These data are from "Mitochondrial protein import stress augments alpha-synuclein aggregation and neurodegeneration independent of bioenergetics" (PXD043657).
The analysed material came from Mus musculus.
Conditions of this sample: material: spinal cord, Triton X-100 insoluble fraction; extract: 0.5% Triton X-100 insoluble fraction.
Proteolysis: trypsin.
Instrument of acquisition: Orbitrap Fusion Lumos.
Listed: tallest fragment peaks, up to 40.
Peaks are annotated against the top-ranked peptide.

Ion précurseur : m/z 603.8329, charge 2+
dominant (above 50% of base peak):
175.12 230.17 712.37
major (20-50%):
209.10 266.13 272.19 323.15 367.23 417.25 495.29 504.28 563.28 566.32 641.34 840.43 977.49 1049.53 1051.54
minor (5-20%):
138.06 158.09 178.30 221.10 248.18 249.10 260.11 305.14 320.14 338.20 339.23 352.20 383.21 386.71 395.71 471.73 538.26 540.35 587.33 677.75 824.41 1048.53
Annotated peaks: y1 +R 175.12, y3 +LE 417.25, y4 +S 504.28, y5 +H 641.34, y6 +A 712.37, y7 +Q 840.43, b1 +[+229.1629]-H 367.23, b2 +Q 495.29, b3 +A 566.32, b4^2+ +H 352.20, b5^2+ +S 395.71, y1-NH3 158.09, b5-H2O^2+ 386.71, a1 339.23, AH internal 209.10, intact tag 230.17
Assignment: [+229.1629]-HQAHSLER 0.99
Precursor error: +3.7 ppm
Bonds covered: 6 of 7
Protein's organism: Mus musculus
Observed mass: 1205.651 Da
Peptide ends: one end was not made by the enzyme